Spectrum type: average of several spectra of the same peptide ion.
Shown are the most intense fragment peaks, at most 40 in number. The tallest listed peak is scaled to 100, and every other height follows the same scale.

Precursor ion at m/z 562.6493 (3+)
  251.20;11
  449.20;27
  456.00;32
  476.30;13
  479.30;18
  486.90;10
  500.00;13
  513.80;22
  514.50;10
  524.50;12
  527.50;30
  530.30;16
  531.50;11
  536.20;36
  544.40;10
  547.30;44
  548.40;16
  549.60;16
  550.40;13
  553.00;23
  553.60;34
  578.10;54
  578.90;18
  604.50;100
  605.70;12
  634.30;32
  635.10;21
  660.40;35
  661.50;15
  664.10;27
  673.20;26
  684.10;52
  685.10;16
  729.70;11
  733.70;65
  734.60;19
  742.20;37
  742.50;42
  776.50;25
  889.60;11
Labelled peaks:
m/z 476.30: y4
m/z 547.30: y5 +A
m/z 660.40: y6 +L
m/z 456.00: y8^2+ +LH
m/z 604.50: y11^2+ +PAE
m/z 673.20: y12^2+ +H
m/z 449.20: y12^3+
m/z 729.70: y13^2+ +L
m/z 486.90: y13^3+
m/z 524.50: y14^3+ +L
m/z 479.30: b4
m/z 776.50: b7 +PAE
m/z 889.60: b8 +L
m/z 513.80: b9^2+ +H
m/z 530.30: y5-NH3
m/z 548.40: y5 isotope
m/z 661.50: y6 isotope
Best match: DLLHPAELHLASTLR (99%)
Chemical formula: C75H124N22O22
Matched intensity: 42%
Bond coverage: 9 of 14
Taxon: Schizosaccharomyces pombe
Residues whose order the peaks leave open: P5-E7, S12-R15

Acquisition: Sample organism: Schizosaccharomyces pombe. The fragmentation method was CID. MS2 resolution: low (0.5 m/z tolerance).